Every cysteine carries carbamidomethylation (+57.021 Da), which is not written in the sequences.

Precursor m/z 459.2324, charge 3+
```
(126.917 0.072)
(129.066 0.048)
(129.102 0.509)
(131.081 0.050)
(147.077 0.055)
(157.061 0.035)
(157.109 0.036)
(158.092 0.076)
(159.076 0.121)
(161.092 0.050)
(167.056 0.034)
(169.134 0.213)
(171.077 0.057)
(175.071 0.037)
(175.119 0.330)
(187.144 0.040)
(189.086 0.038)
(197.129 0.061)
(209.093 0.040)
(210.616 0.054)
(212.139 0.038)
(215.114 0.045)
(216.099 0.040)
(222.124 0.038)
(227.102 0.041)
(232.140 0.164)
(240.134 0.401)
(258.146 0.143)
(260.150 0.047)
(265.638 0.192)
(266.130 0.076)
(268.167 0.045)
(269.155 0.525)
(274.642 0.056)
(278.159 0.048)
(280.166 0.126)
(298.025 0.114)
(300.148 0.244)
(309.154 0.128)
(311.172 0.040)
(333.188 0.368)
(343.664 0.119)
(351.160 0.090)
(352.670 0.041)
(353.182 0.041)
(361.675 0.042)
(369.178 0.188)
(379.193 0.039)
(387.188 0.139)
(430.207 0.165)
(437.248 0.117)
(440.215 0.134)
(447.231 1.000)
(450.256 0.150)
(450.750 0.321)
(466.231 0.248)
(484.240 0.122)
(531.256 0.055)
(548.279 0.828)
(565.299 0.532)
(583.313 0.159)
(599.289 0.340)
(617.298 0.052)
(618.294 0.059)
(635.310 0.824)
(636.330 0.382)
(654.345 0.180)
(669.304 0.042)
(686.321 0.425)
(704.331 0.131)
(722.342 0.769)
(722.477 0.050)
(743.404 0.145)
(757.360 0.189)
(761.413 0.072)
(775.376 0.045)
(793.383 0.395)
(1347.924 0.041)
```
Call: EKEPVASSTNTGR
Estimated confidence: 0.99
Modifications: none
Chemical formula: C55H94N18O23
Calculated mass: 1374.6739 Da
Precursor mass error: +1.1 ppm
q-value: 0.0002
Peak identities:
175.119: y1
232.140: y2
333.188: y3
447.231: y4
548.279: y5
274.642: y5^2
635.310: y6
722.342: y7
361.675: y7^2
793.383: y8
258.146: b2
387.188: b3
484.240: b4
583.313: b5
654.345: b6
157.109: y1-18
158.092: y1-17
215.114: y2-17
430.207: y4-17
531.256: y5-17
265.638: y5-18^2
266.130: y5-17^2
617.298: y6-18
309.154: y6-18^2
704.331: y7-18
352.670: y7-18^2
775.376: y8-18
240.134: b2-18
369.178: b3-18
466.231: b4-18
565.299: b5-18
636.330: b6-18
131.081: internal AS-28
147.077: internal SS-28
157.061: internal SS-18
159.076: internal AS
161.092: internal ST-28
169.134: internal PV-28
171.077: internal ST-18
175.071: internal SS
189.086: internal ST
197.129: internal PV
209.093: internal EP-18
216.099: internal TN
227.102: internal EP
268.167: internal PVA

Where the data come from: Proteolytic enzyme: trypsin. The data were collected using HCD fragmentation.